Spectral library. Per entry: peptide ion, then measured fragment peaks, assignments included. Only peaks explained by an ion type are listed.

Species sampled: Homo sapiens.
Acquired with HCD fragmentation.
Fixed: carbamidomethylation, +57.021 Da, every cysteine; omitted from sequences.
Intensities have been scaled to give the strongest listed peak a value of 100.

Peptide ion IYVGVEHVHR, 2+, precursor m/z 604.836
110.072	8	H immonium
136.077	48	Y immonium
175.120	26	y1
209.141	5	internal HV-CO
235.146	12	internal YV-CO
237.137	6	internal HV
249.162	85	a2
263.141	5	internal YV
277.157	79	b2
312.181	21	y2
320.163	5	internal YVG
339.182	4	y5++
376.226	4	b3
388.713	4	y6++
411.250	13	y3
417.226	27	y7++
433.247	5	b4
457.755	4	y8-H2O++
466.761	55	y8++
595.825	4	prec-H2O++
677.355	43	y5
776.422	13	y6
798.425	5	b7
816.422	4	y7-NH3
833.444	100	y7
915.487	3	y8-NH3
932.514	83	y8
1034.559	3	b9
1095.578	12	y9
ID confidence: 99%